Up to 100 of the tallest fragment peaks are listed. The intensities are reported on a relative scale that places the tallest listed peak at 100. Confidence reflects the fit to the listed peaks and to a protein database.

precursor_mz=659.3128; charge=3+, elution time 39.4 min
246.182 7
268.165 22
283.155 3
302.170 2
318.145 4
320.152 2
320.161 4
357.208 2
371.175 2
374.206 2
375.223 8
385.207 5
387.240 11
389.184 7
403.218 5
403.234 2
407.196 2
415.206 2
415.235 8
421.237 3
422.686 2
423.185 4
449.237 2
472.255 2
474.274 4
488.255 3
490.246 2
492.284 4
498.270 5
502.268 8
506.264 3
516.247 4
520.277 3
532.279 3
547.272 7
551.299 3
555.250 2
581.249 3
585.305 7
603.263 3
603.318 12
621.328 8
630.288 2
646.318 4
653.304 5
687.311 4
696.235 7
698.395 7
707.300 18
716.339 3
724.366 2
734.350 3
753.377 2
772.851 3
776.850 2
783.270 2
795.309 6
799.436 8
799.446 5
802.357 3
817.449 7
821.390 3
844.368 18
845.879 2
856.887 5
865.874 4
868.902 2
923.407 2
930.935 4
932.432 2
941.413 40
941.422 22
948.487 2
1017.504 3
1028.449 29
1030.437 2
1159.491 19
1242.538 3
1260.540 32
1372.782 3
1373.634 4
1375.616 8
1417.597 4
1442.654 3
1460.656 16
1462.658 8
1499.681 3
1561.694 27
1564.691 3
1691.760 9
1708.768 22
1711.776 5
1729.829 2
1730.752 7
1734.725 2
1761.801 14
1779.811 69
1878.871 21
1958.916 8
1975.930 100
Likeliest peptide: PVAFTSLTMSPHC(cam)GDEVK (99%)
Chemical formula: C85H134N22O28S2
Theoretical neutral mass: 1974.9179 Da
Error: -0.7 ppm
Share of listed intensity explained: 75%
From protein: Phosphomannomutase/phosphoglucomutase (CCNA_02347, A0A0H3CAF5)
Position in protein: 389-406
Species: Caulobacter vibrioides
Termini: one end was not made by the enzyme
Order not fixed by the main ion series: V17-K18
Fragment assignments:
precursor 1975.93
y16 1779.81
y8 941.41
y11 1260.54
y9 1028.45
y14 1561.69
y15 1708.77
b3 268.17
y17 1878.87
y10 1159.49
y6 707.30
y7 844.37
y13 1460.66
y16-H2O 1761.80
b6 603.32
a4 387.24
y15-NH3 1691.76
y3 375.22
b4 415.24
b8-H2O 799.44
b8 817.45
y5 547.27
y2 246.18
b16 1730.75
b7-H2O 698.40
b6-H2O 585.31
b5-H2O 498.27
int(TSLT) 403.22
b16-H2O^2 856.89
precursor-H2O^3 653.30
y17-H2O^2 930.94
b16^2 865.87
y12^2 687.31
int(AFT) 320.16
y12 1373.63
y13-H2O 1442.65
y14-NH3^2 772.85
b10-H2O 1017.50
y11-H2O 1242.54
int(AFTS) 407.20
b9 948.49
y3-H2O 357.21
y4 490.25
int(FTSL) 449.24
y15-H2O^2 845.88
y8-H2O 923.41
int(TSL) 302.17
y7^2 422.69

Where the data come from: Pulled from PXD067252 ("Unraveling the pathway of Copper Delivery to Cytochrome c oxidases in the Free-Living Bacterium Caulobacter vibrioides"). The sample material stems from Caulobacter vibrioides NA1000. Sample conditions: strain: NA1000; material: whole cells. The protease used was trypsin. Measurements were performed with timsTOF Pro as the instrument.